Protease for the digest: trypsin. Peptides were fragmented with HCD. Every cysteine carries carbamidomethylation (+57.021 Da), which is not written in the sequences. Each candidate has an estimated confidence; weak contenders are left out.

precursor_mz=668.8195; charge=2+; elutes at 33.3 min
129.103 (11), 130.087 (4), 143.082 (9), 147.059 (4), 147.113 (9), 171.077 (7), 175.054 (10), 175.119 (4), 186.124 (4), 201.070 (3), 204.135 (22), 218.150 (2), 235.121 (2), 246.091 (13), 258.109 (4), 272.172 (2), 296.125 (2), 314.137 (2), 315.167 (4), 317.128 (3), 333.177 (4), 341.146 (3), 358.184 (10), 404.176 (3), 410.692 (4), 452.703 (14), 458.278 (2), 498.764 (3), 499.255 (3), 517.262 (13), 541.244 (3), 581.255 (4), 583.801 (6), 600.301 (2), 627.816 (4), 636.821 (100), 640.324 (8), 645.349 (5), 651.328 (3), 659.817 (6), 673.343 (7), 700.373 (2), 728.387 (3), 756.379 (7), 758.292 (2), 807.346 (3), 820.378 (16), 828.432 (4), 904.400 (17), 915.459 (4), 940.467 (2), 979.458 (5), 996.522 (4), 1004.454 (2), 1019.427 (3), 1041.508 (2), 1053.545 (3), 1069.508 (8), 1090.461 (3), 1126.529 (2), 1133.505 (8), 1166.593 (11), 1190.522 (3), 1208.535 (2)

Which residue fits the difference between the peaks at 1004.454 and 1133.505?
With a residue mass of 129.043, glutamate (E) matches the gap of 129.051.

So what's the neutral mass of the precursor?
Evaluating 2 × (m/z − 1.00728) gives 1335.624 Da.

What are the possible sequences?
SNRPAFM[Oxidation]PSEGK
Confidence in the match: 99%
Next best: n/a

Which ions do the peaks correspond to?
147.113 -> y1+, 204.135 -> y2+, 333.177 -> y3+, 517.262 -> y5+, 979.458 -> y9+, 358.184 -> b3+, 673.343 -> b6+, 820.378 -> b7+, 410.692 -> b7++, 1004.454 -> b9+, 1133.505 -> b10+, 1190.522 -> b11+, 129.103 -> y1-H2O+, 130.087 -> y1-NH3+, 186.124 -> y2-H2O+, 315.167 -> y3-H2O+, 499.255 -> y5-H2O+, 600.301 -> y6-CH4SO+, 915.459 -> y9-CH4SO+, 756.379 -> b7-CH4SO+, 940.467 -> b9-CH4SO+, 1069.508 -> b10-CH4SO+, 1126.529 -> b11-CH4SO+, 645.349 -> a6+, 636.821 -> precursor-CH4SO++, 659.817 -> precursor-H2O++, 296.125 -> internal PSE-H2O, 314.137 -> internal PSE

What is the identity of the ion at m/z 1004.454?
The peak at m/z 1004.454 is b9+: the first 9 residues (SNRPAFMPS), charge 1+.